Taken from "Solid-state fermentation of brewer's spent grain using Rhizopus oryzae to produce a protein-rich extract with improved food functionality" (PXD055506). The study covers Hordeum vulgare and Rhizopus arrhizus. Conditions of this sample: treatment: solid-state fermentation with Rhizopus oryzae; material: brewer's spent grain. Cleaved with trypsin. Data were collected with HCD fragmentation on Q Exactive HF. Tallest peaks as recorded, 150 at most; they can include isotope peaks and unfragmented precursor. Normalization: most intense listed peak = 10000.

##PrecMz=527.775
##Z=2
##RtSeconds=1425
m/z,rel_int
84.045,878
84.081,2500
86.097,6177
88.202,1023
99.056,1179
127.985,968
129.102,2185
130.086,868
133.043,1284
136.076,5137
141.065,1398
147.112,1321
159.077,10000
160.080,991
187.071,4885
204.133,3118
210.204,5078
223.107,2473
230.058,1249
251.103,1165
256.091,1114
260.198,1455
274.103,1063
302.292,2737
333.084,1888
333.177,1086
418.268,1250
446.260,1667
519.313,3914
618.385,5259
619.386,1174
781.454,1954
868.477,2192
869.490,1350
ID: DASYVTGTLK [0.99]
Intensity explained: 70%
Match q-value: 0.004
Stretches of unproven order: D1-A2, G7-T8
Labelled peaks: 147.112 = y1, 260.198 = y2, 418.268 = y4, 519.313 = y5, 618.385 = y6, 781.454 = y7, 868.477 = y8, 187.071 = b2, 274.103 = b3, 129.102 = y1-H2O, 130.086 = y1-NH3, 256.091 = b3-H2O, 159.077 = a2, 223.107 = int(SY-CO), 251.103 = int(SY), 84.081 = imm(K-NH3), 86.097 = imm(L/I), 136.076 = imm(Y), 160.080 = a2 13C, 619.386 = y6 13C